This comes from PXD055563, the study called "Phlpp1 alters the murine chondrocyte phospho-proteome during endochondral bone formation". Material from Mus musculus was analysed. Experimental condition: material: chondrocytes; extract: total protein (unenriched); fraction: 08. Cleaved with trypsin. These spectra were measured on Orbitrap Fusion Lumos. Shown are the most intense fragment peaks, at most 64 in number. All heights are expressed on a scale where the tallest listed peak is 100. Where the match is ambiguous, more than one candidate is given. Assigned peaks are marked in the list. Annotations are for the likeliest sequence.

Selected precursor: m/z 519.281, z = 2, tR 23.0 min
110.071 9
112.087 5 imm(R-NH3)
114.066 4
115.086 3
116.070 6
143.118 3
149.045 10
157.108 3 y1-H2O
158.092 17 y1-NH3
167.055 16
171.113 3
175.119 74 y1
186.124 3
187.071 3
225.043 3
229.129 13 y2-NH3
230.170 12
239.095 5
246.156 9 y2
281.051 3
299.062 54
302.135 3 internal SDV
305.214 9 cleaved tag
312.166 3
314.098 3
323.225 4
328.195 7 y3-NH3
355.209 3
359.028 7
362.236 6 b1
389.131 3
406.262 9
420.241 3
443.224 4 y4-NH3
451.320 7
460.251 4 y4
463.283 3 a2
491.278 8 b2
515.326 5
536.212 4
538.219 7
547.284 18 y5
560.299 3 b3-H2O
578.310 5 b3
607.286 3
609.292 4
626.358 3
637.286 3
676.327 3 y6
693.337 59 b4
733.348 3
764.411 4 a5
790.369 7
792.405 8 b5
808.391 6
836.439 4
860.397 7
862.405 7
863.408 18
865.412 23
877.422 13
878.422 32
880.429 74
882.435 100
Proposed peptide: [TMTpro]-GESDVAR
Conf.: very strong, 99%
Elemental formula: C36[13C]7H73N11[15N]2O16
Species: Mus musculus
Measured neutral mass: 1036.547 Da